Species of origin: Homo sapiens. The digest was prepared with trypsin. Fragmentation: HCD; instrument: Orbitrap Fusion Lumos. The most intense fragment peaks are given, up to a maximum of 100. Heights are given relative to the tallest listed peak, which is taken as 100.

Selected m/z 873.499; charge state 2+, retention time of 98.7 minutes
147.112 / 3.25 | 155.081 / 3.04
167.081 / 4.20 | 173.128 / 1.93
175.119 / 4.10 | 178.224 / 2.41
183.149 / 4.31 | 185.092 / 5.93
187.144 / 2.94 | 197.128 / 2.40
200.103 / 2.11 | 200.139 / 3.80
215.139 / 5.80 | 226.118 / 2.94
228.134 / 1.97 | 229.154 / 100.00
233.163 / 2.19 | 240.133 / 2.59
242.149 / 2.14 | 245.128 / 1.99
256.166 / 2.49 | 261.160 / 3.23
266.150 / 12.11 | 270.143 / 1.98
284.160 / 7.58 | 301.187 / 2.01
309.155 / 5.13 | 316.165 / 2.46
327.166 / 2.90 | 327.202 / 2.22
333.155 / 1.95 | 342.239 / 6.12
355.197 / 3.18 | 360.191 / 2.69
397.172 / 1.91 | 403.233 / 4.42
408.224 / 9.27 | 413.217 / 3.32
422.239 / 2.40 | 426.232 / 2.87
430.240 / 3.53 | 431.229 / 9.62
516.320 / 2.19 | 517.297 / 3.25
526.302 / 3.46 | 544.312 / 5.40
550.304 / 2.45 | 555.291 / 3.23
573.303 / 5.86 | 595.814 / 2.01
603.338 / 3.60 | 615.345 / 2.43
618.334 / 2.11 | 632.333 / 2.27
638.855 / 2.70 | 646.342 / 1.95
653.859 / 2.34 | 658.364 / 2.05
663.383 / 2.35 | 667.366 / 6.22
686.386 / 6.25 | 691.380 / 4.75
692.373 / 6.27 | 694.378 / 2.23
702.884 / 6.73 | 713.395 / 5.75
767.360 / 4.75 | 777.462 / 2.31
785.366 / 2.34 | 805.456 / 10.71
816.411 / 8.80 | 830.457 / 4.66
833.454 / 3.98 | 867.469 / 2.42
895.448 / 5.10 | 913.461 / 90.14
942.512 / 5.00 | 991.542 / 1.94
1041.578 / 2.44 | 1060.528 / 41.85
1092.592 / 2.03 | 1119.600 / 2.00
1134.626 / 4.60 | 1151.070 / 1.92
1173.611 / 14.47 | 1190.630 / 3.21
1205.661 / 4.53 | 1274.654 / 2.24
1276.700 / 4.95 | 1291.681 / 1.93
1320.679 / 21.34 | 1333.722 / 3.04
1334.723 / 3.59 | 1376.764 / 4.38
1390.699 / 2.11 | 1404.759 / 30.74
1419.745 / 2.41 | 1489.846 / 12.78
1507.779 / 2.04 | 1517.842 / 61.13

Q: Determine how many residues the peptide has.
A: Peptide length = 18 residues.

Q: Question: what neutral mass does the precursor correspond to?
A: 1744.983 Da, found by subtracting 1.00728 from the m/z and multiplying the difference by 2.

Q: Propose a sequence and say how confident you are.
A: ITYVVHPGPGLAAGALPL 0.99

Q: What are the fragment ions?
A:
187.14  a2
197.13  b2-H2O
200.10  internal AAG
215.14  b2
229.15  y2
242.15  internal GLA
256.17  internal LAA
309.16  internal PGPG
342.24  y3
360.19  b3-H2O
422.24  internal PGPGL
603.34  b12²⁺
638.86  b13²⁺
658.36  b14-H2O²⁺
667.37  b14²⁺
702.88  b15²⁺
713.40  b6
867.47  b8
1134.63  b11
1205.66  b12
1276.70  b13
1333.72  b14
1334.72  b14+i
1376.76  a15
1404.76  b15
1489.85  a16
1517.84  b16

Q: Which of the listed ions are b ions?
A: b2, b6, b8, b11, b12, b13, b14, b15 and b16.

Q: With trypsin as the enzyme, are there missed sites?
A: The peptide contains none.

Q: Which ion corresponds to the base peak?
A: m/z: 229.154 | Ion: y2 | Description: the last 2 residues (PL), charge 1+

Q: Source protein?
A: Latent-transforming growth factor beta-binding protein 1 (LTBP1, Q14766), residues 28 to 45.